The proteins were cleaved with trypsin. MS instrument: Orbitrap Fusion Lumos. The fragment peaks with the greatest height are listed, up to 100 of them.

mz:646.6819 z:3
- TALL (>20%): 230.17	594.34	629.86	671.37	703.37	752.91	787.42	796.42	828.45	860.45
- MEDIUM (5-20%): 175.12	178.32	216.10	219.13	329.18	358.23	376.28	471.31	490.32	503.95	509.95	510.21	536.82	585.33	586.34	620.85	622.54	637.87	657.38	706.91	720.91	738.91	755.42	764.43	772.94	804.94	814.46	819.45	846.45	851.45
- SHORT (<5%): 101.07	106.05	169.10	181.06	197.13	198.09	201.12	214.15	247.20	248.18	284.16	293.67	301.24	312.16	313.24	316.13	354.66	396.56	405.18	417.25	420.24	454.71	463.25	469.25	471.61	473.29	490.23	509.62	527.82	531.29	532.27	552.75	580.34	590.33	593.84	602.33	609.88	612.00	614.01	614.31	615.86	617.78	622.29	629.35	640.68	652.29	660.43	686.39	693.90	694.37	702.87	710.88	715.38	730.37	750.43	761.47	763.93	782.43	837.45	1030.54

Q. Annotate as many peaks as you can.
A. y1 +S at 106.05; y2 +L at 219.13; b1 +(+229.16)-Q at 358.23; b2 +L at 471.31; b3 +D at 586.34; b4 +E at 715.38; b5++ +K(+229.16) at 536.82; b6++ +D at 594.34; b7++ +A at 629.86; b8++ +M(+15.99) at 703.37; b9++ +V at 752.91; b10++ +S at 796.42; b11++ +Q at 860.45; y2-H2O at 201.12; y3-H2O at 329.18; b5-H2O++ at 527.82; b6-H2O++ at 585.33; b7-H2O++ at 620.85; b8-H2O++ at 694.37; b10-H2O++ at 787.42; b11-H2O++ at 851.45; precursor-H2O+++ at 640.68; int SQ-H2O at 198.09; int SQ at 216.10; int AM(+15.99)VS at 405.18; int K(+229.16)D at 473.29; int DEK(+229.16) at 602.33; imm Q at 101.07; cleaved tag at 230.17

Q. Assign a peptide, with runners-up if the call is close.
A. (+229.16)-QLDEK(+229.16)DAM(+15.99)VSQLS [99%]

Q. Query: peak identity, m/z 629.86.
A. m/z 629.86, ion b7++, the first 7 residues (QLDEKDA), charge 2+.

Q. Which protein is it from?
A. Myosin-4 (Myh4, Q5SX39), residues 1294 to 1306.

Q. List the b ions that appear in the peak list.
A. b1, b2, b3, b4, b5, b6, b7, b8, b9, b10 and b11.

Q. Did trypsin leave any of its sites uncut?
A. 1 (after K5).